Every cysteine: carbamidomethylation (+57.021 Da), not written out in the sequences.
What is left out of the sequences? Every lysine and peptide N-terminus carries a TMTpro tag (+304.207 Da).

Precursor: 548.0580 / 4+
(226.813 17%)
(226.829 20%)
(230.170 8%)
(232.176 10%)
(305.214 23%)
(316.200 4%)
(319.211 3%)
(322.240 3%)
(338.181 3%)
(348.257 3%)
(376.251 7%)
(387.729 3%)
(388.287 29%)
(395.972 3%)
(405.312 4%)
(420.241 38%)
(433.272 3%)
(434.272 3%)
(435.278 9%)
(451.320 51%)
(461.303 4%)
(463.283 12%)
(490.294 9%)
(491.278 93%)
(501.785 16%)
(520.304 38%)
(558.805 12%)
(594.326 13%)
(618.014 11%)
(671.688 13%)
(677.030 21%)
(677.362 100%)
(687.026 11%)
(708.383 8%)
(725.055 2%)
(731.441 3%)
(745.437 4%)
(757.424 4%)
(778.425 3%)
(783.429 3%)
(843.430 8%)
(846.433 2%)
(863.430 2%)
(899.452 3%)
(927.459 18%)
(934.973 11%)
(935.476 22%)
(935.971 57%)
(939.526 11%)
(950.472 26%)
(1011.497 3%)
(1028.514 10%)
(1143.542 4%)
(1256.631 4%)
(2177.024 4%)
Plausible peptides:
* ANQRLDNMATKYR - probable
Molecular formula: C81[13C]14H159N25[15N]4O27S
Monoisotopic mass: 2188.2032 Da
Error: -0.1 ppm
Intensity explained: 14%
Backbone bonds with an ion: 6 of 12
Neutral mass: 2188.203 Da
Order not fixed by the main ion series: Q3-R4, L5-D6, M8-K11, Y12-R13
Labelled peaks:
  338.181 y2
  594.326 y7++
  708.383 y9++
  376.251 b1
  490.294 b2
  387.729 b4++
  501.785 b6++
  558.805 b7++
  618.014 b11+++
  757.424 b4-NH3
  348.257 a1
  305.214 cleaved tag

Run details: Protease: trypsin. Recorded on Orbitrap Fusion Lumos.